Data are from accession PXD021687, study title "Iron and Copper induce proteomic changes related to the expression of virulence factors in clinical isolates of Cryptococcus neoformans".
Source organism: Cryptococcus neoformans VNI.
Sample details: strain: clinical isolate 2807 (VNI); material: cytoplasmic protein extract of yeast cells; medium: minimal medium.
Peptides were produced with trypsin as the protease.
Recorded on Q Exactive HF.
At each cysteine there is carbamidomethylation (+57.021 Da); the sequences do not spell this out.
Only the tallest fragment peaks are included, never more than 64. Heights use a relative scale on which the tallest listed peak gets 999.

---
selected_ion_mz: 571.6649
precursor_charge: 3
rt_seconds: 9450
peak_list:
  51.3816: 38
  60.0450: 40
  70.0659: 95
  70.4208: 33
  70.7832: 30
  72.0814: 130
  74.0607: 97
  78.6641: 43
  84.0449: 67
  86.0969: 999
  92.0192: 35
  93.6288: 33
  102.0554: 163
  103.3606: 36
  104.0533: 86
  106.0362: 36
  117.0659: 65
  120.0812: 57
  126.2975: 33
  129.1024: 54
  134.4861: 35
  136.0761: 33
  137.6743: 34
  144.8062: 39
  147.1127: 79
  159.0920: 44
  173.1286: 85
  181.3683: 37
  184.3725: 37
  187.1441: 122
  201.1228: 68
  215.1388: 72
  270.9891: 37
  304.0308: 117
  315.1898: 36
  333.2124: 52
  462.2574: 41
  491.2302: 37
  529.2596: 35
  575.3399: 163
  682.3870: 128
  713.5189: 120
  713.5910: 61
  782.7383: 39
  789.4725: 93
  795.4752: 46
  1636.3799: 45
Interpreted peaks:
a1 60.0450
imm. P 70.0659
imm. V 72.0814
y1²⁺ 74.0607
imm. E-H2O 84.0449
imm. L/I 86.0969
imm. E 102.0554
y1-H2O 129.1024
y1 147.1127
a2 173.1286
internal TI-CO 187.1441
b2 201.1228
internal TI 215.1388
y3 333.2124
y4 462.2574
y5 575.3399
b6 682.3870
y7 789.4725
b7 795.4752
Candidates:
* SIRPLDIETIIESVK, probability 0.99
Mods: none
Theoretical neutral mass: 1711.9720 Da
Explained intensity: 66%
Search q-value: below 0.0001
Species: Cryptococcus neoformans
Precursor neutral mass: 1711.973 Da
Order not fixed by the main ion series: S1-I2, R3-D6, T9-I10, S13-V14